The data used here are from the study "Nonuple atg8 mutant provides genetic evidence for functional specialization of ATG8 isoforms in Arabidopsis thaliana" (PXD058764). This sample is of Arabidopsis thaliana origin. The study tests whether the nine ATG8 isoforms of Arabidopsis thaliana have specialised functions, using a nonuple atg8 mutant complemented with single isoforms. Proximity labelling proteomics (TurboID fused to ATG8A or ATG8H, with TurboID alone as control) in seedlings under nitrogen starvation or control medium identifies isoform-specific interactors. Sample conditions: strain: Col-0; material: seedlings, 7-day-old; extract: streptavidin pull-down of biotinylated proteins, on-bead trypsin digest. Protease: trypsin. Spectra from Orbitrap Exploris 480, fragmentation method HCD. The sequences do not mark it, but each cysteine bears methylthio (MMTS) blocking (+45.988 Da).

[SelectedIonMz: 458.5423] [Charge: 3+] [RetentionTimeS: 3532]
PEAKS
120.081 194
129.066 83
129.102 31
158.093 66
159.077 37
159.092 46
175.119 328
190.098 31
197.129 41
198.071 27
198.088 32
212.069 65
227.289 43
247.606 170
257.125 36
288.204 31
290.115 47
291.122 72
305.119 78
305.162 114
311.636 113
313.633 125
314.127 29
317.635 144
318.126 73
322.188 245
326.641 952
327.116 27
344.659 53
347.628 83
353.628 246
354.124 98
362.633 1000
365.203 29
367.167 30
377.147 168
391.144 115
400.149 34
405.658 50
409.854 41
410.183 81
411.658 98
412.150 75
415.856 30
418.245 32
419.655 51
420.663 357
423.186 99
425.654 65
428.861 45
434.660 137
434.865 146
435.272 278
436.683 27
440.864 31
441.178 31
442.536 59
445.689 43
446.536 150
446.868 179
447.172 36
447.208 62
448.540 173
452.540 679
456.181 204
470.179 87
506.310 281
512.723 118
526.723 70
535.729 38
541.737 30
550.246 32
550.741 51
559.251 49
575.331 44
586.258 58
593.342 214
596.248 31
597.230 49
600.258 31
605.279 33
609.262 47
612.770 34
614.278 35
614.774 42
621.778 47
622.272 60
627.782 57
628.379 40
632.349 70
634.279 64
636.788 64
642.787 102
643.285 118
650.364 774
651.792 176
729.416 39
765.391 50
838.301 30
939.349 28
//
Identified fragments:
ion	m/z
y1 +R	175.119
y2 +F	322.188
y3 +L	435.272
y4 +A	506.310
y5 +S	593.342
y6 +G	650.364
y8^2 +SD(ca)	445.689
y10^2 +QV	559.251
y11^3 +Q	415.856
y12^2 +G	651.792
y12^3	434.865
b2 +AG	129.066
b3 +Q	257.125
b10	939.349
y1-17	158.093
y2-17	305.162
y3-17	418.245
y5-18	575.331
y6-18	632.349
y8-18^2	436.683
y10-18^2	550.246
y10-17^2	550.741
y11-18^2	614.278
y11-17^2	614.774
y12-18^2	642.787
y12-17^2	643.285
p-18^3	452.540
imm F	120.081
Possible sequences:
1. AGQQVSDGSALFR, carrying a calcium ion in place of two protons (+37.947 Da) at an undetermined site: 90%